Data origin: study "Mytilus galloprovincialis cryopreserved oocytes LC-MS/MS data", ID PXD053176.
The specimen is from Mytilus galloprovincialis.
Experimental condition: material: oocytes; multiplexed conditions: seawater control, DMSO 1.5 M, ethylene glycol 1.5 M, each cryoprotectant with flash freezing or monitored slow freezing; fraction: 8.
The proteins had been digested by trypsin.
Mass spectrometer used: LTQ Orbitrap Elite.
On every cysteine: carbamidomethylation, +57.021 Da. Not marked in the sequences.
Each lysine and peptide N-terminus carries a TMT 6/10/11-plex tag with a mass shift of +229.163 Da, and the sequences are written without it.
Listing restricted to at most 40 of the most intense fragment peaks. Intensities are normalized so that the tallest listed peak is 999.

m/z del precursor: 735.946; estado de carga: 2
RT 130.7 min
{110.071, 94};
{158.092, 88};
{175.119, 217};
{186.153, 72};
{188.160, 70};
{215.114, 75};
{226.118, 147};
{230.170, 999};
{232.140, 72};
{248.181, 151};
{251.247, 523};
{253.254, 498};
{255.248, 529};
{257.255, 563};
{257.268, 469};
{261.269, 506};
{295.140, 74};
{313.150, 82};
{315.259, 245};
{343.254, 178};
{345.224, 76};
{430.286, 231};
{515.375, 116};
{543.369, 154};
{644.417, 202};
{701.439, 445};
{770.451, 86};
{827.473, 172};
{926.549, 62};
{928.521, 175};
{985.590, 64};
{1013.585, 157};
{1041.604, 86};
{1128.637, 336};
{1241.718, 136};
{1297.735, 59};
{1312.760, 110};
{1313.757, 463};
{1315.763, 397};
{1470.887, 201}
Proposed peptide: LSLTGPQSIIGR 99%
PTMs: only the fixed ones
Molecular formula: C62[13C]4H116N17[15N]O19
Monoisotopic mass: 1469.8769 Da
Intensity explained: 49%
Order taken from the database: P6-Q7
Peak identities:
230.170 tag ion
701.439 b(5)+
1128.637 y(11)+
315.259 a(1)+
430.286 b(2)+
175.119 y(1)+
644.417 b(4)+
1470.887 precursor+
343.254 b(1)+
928.521 y(9)+
827.473 y(8)+
1013.585 b(8)+
543.369 b(3)+
515.375 a(3)+
158.092 y(1)-NH3+
1041.604 y(10)+
770.451 y(7)+
313.150 int PQS
345.224 y(3)+
215.114 y(2)-NH3+
295.140 int PQS-H2O
232.140 y(2)+
985.590 a(8)+
926.549 b(7)+